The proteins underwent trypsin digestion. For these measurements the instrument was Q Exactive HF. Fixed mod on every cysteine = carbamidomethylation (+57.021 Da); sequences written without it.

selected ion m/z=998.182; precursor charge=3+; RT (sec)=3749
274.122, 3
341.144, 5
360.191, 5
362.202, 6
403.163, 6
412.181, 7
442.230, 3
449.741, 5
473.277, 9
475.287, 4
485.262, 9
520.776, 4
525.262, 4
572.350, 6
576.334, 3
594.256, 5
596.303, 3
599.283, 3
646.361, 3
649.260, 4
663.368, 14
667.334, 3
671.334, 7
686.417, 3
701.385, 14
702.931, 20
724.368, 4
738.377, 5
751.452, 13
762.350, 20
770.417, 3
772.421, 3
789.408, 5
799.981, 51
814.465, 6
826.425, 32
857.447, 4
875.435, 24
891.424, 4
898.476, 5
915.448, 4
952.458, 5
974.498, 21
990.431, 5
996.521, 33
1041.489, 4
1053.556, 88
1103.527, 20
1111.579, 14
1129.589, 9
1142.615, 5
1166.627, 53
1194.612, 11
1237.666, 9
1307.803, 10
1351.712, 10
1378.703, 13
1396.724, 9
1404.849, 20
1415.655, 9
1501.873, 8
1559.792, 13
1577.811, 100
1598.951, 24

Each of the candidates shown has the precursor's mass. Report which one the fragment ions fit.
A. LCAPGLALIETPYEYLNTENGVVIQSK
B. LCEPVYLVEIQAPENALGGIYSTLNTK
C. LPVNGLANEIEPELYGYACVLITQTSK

Candidate B. Matched b and y ions by option: 3 for A, 19 for B and 0 for C.

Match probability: 99%
Peak labels: 274.122 [b2], 341.144 [int. PEN], 360.191 [int. PVY], 362.202 [y3], 403.163 [b3], 412.181 [int. APEN], 442.230 [int. EIQA], 473.277 [int. PVYL], 475.287 [y4], 525.262 [int. PENAL], 576.334 [y5], 599.283 [b5], 663.368 [y6], 701.385 [int. PVYLVE], 762.350 [b6], 789.408 [y15²⁺], 826.425 [y7], 875.435 [b7], 974.498 [b8], 996.521 [y9], 1053.556 [y10], 1103.527 [b9], 1166.627 [y11], 1237.666 [y12], 1351.712 [y13], 1559.792 [y15-H2O], 1577.811 [y15]